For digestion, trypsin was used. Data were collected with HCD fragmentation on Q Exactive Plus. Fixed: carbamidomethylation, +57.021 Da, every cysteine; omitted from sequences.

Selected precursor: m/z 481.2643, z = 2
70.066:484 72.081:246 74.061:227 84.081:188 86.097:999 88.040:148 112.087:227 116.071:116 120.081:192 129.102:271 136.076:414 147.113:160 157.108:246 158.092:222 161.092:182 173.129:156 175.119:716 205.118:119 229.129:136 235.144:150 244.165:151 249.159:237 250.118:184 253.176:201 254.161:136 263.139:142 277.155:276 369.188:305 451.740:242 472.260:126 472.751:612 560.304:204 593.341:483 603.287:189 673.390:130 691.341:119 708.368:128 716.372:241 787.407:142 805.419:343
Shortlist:
1) RPN[+0.9840]SFLAR, confident
Modified residues: deamidation on N3 | Chemical formula: C42H68N14O12 | Bonds covered: 6 of 7 | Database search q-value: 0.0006 | Measured neutral mass: 960.514 Da | Order not shown by the fragments: S4-F5
What each peak is:
70.066 484 immonium P
72.081 246 n/a
74.061 227 n/a
84.081 188 n/a
86.097 999 immonium L/I
88.040 148 n/a
112.087 227 immonium R-17
116.071 116 n/a
120.081 192 immonium F
129.102 271 n/a
136.076 414 n/a
147.113 160 n/a
157.108 246 y1-18
158.092 222 y1-17
161.092 182 n/a
173.129 156 n/a
175.119 716 y1
205.118 119 n/a
229.129 136 y2-17
235.144 150 n/a
244.165 151 n/a
249.159 237 n/a
250.118 184 n/a
253.176 201 n/a
254.161 136 b2
263.139 142 n/a
277.155 276 n/a
369.188 305 b3
451.740 242 n/a
472.260 126 parent-18^2
472.751 612 parent-17^2
560.304 204 n/a
593.341 483 y5
603.287 189 b5
673.390 130 n/a
691.341 119 y6-17
708.368 128 y6
716.372 241 b6
787.407 142 b7
805.419 343 y7